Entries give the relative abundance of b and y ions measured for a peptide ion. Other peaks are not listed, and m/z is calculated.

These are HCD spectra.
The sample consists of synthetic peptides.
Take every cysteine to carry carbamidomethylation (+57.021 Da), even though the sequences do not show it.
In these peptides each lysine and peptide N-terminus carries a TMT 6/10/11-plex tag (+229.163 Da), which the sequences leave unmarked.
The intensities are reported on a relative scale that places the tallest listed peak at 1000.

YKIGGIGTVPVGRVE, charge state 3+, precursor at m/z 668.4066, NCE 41
148.06:110 <y1>
247.13:80 <y2>
328.69:70 <y6^2+>
375.75:390 <b2^2+>
393.23:610 <b1>
432.29:310 <b3^2+>
460.25:140 <y4>
460.80:180 <b4^2+>
489.31:570 <b5^2+>
545.85:210 <b6^2+>
559.32:160 <y5>
574.37:640 <b7^2+>
624.89:960 <b8^2+>
656.37:1000 <y6>
674.42:450 <b9^2+>
750.49:150 <b2>
755.44:140 <y7>
805.99:130 <y14^2+>
856.49:100 <y8>
913.51:280 <y9>
1140.64:270 <y12>
1253.72:100 <y13>

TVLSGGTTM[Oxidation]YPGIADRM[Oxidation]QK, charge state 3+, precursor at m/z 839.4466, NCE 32
331.22:903 <b1>
376.28:398 <y1>
404.24:936 <y4^2+>
430.29:1000 <b2>
497.27:108 <y6^2+>
504.33:161 <y2>
543.37:968 <b3>
630.40:365 <b4>
630.85:333 <y9^2+>
651.37:97 <y3>
687.42:183 <b5>
712.38:129 <y10^2+>
744.45:226 <b6>
807.47:237 <y4>
845.49:204 <b7>
933.49:43 <b16^2+>
943.97:97 <y15^2+>
946.54:183 <b8>
987.48:226 <y16^2+>
1044.03:108 <y17^2+>
1093.58:183 <b9>
1256.64:86 <b10>
1260.69:86 <y9>

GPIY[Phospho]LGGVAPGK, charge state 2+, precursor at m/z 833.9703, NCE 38
287.19:260 <b1>
376.28:280 <y1>
384.24:30 <b2>
433.30:60 <y2>
497.33:180 <b3>
530.35:1000 <y3>
601.39:350 <y4>
690.88:20 <y11^2+>
700.46:40 <y5>
740.36:240 <b4>
757.48:70 <y6>
814.50:220 <y7>
853.44:110 <b5>
910.46:60 <b6>
927.58:100 <y8>
967.49:110 <b7>
1066.55:170 <b8>
1137.59:240 <b9>
1170.61:50 <y9>
1291.66:30 <b11>
1380.75:40 <y11>

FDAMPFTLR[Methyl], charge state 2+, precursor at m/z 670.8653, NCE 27
189.13:910 <y1>
302.22:120 <y2>
377.24:460 <b1>
492.27:1000 <b2>
563.30:230 <b3>
647.39:490 <y5>
694.34:780 <b4>
778.43:190 <y6>
849.47:970 <y7>
938.46:150 <b6>
964.49:400 <y8>
1039.51:230 <b7>
1152.60:530 <b8>

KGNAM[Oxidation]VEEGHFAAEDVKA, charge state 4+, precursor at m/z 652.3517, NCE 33
294.22:20 <b1^2+>
379.75:30 <b3^2+>
415.27:30 <b4^2+>
447.31:450 <y2>
488.79:80 <b5^2+>
509.94:1000 <b10^3+>
540.30:20 <y8^2+>
546.38:410 <y3>
558.96:490 <b11^3+>
582.64:650 <b12^3+>
587.43:30 <b1>
602.84:210 <b7^2+>
606.32:270 <b13^3+>
608.83:50 <y9^2+>
637.34:80 <y10^2+>
649.33:190 <b14^3+>
661.41:480 <y4>
667.36:250 <b8^2+>
687.68:270 <b15^3+>
695.87:920 <b9^2+>
720.70:20 <b16^3+>
764.40:260 <b10^2+>
790.45:440 <y5>
861.49:620 <y6>
932.53:480 <y7>
1079.59:170 <y8>

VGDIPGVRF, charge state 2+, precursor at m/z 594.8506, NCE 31
166.09:10 <y1>
322.19:10 <y2>
329.24:90 <b1>
386.26:20 <b2>
501.29:1000 <b3>
512.31:200 <b8^2+>
575.33:130 <y5>
614.37:310 <b4>
688.41:890 <y6>
768.45:170 <b6>
803.44:20 <y7>
860.46:190 <y8>
867.51:80 <b7>

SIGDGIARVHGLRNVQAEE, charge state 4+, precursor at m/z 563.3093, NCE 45
148.06:1000 <y1>
277.10:30 <y2>
317.20:490 <b1>
412.57:30 <b10^3+>
430.29:250 <b2>
431.58:60 <b11^3+>
487.31:250 <b3>
500.29:290 <b8^2+>
521.31:250 <b13^3+>
559.32:420 <b14^3+>
592.35:250 <b15^3+>
602.33:750 <b4>
618.36:150 <b10^2+>
635.03:290 <b16^3+>
646.87:150 <b11^2+>
659.36:410 <b5>
703.41:110 <b12^2+>
772.44:150 <b6>
843.48:50 <b7>

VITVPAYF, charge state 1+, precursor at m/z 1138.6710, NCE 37
329.15:60 <y2>
329.24:550 <b1>
442.32:540 <b2>
497.24:30 <y4>
543.37:1000 <b3>
642.44:160 <b4>
810.53:20 <b6>

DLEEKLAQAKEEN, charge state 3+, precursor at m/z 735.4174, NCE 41
133.06:40 <y1>
345.20:1000 <b1>
458.28:310 <b2>
537.32:480 <b5^2+>
587.32:510 <b3>
593.86:420 <b6^2+>
629.38:390 <b7^2+>
693.41:450 <b8^2+>
716.37:410 <b4>
728.92:240 <b9^2+>
744.94:70 <y9^2+>
748.40:170 <y4>
809.46:70 <y10^2+>
819.44:280 <y5>
873.99:70 <y11^2+>
947.50:140 <y6>
1018.54:220 <y7>
1073.62:130 <b5>
1131.62:130 <y8>
1186.71:70 <b6>
1257.75:80 <b7>

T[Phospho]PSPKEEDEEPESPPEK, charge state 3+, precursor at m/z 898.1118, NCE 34
301.69:90 <y3^2+>
350.22:370 <y4^2+>
376.28:370 <y1>
393.73:30 <y5^2+>
411.18:720 <b1>
505.32:40 <y2>
506.78:70 <y7^2+>
602.37:360 <y3>
654.34:30 <b7^2+>
699.42:1000 <y4>
711.85:170 <b8^2+>
776.37:70 <b9^2+>
786.46:390 <y5>
840.89:180 <b10^2+>
915.50:80 <y6>
1012.55:600 <y7>
1049.53:200 <y14^2+>
1093.05:50 <y15^2+>
1141.59:660 <y8>
1270.64:210 <y9>
1385.66:40 <y10>

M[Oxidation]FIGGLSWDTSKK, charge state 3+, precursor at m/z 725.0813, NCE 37
367.27:50 <y2^2+>
376.28:350 <y1>
377.21:120 <b1>
410.79:110 <y3^2+>
461.31:1000 <y4^2+>
518.82:100 <y5^2+>
524.27:60 <b2>
611.86:140 <y6^2+>
637.36:60 <b3>
655.38:150 <y7^2+>
694.38:30 <b4>
711.92:40 <y8^2+>
733.53:40 <y2>
740.43:100 <y9^2+>
751.40:40 <b5>
768.94:360 <y10^2+>
820.57:60 <y3>
825.48:190 <y11^2+>
864.49:40 <b6>
899.02:210 <y12^2+>
921.61:110 <y4>
951.52:20 <b7>
1036.64:90 <y5>
1137.60:10 <b8>
1222.72:40 <y6>
1252.62:30 <b9>
1309.75:70 <y7>
1422.84:10 <y8>
1479.86:10 <y9>
1536.88:50 <y10>
1797.96:30 <b12>

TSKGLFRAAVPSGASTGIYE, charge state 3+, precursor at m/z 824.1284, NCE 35
148.06:220 <y1>
311.12:1000 <y2>
331.22:30 <b1>
388.26:20 <b3^2+>
418.25:20 <b2>
424.21:10 <y3>
473.31:20 <b5^2+>
546.84:10 <b6^2+>
624.90:70 <b7^2+>
660.41:50 <b8^2+>
695.93:230 <b9^2+>
745.47:360 <b10^2+>
793.99:20 <b11^2+>
832.53:10 <b4>
837.51:50 <b12^2+>
866.02:240 <b13^2+>
901.54:260 <b14^2+>
945.05:200 <b15^2+>
995.58:170 <b16^2+>
1024.09:800 <b17^2+>
1080.63:80 <b18^2+>
1489.93:20 <b10>